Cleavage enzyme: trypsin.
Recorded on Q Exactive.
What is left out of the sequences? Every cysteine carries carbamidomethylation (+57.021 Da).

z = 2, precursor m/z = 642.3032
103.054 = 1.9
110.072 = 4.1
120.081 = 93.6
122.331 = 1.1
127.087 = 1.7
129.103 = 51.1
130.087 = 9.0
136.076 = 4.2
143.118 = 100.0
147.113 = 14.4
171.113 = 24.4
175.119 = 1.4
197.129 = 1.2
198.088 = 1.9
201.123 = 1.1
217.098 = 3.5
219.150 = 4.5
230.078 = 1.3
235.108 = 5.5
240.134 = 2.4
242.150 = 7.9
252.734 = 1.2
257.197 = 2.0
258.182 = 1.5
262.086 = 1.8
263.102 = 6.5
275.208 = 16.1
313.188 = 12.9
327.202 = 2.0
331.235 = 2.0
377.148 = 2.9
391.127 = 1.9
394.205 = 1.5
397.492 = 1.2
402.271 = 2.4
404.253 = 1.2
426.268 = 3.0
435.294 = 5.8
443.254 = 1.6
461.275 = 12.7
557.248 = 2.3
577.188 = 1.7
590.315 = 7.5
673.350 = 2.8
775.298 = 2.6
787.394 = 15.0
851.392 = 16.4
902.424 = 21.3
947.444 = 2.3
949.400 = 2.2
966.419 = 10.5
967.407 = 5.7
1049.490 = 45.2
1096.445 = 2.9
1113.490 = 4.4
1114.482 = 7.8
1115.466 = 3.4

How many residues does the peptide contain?
Length: 11 residues.

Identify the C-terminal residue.
Lysine (K).

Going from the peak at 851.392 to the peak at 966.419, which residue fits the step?
Gap 115.027: aspartate (D), residue mass 115.027.

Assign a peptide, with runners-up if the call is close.
- AVFDNM[Oxidation]EGEKK (high, 99%)

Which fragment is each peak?
| m/z | ion |
|---|---|
| 147.113 | y1 |
| 275.208 | y2 |
| 404.253 | y3 |
| 461.275 | y4 |
| 590.315 | y5 |
| 851.392 | y7 |
| 966.419 | y8 |
| 1113.490 | y9 |
| 557.248 | y9++ |
| 171.113 | b2 |
| 129.103 | y1-H2O |
| 130.087 | y1-NH3 |
| 257.197 | y2-H2O |
| 258.182 | y2-NH3 |
| 673.350 | y6-CH4SO |
| 787.394 | y7-CH4SO |
| 902.424 | y8-CH4SO |
| 949.400 | y8-NH3 |
| 1049.490 | y9-CH4SO |
| 143.118 | a2 |
| 230.078 | int(DN) |
| 235.108 | int(FD-CO) |
| 262.086 | int(NM[Oxidation]) |
| 263.102 | int(FD) |
| 377.148 | int(FDN) |
| 391.127 | int(NM[Oxidation]E) |
| 120.081 | F immonium |

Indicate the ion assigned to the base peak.
Identity of m/z 143.118: a2 - the first 2 residues (AV), charge 1+, minus CO.

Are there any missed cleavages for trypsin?
Yes: after K10 (1 in all).